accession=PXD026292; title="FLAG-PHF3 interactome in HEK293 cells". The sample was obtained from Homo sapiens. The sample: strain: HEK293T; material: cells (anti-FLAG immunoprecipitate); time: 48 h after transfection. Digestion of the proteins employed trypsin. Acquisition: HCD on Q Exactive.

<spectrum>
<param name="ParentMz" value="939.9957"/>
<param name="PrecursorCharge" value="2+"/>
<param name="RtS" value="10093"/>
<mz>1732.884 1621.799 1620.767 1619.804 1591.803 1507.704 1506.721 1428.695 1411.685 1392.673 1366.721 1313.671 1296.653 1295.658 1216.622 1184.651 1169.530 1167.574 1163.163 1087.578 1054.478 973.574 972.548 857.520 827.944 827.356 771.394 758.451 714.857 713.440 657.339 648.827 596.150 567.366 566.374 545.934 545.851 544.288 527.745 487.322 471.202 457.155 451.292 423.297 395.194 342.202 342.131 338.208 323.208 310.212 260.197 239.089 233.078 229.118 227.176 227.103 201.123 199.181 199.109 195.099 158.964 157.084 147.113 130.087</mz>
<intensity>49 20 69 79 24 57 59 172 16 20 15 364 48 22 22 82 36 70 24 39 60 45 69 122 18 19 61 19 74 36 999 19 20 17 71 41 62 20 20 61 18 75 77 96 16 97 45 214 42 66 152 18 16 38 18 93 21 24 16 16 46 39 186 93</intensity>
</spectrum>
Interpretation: [Gln->pyro-Glu]-QLLIDPEDDVRDNILK - confident, 99%
Formula: C82H135N21O29
Calculated mass: 1877.9735 Da
Mass error: +1.8 ppm
Bond coverage: 13 of 15
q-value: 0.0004
Precursor neutral mass: 1877.977 Da
Residues whose order the peaks leave open: Q1-L2, R11-D12
Fragment matches:
y1-NH3	130.087
y1	147.113
internal PE-CO	199.109
internal LL-CO	199.181
internal ID-CO	201.123
internal PE	227.103
internal LL	227.176
internal ID	229.118
y2	260.197
a3	310.212
b3	338.208
internal DPE	342.131
internal LID	342.202
a4	423.297
b4	451.292
internal DPED	457.155
y4	487.322
y9^2+	544.288
y11-NH3^2+	648.827
y11^2+	657.339
y12^2+	714.857
y6	758.451
y13^2+	771.394
y14^2+	827.944
y7	857.520
y8	972.548
y9	1087.578
y10	1216.622
y11-H2O	1295.658
y11-NH3	1296.653
y11	1313.671
b12	1392.673
y12-NH3	1411.685
y12	1428.695
b13	1506.721
a14	1591.803
b14	1619.804
b15	1732.884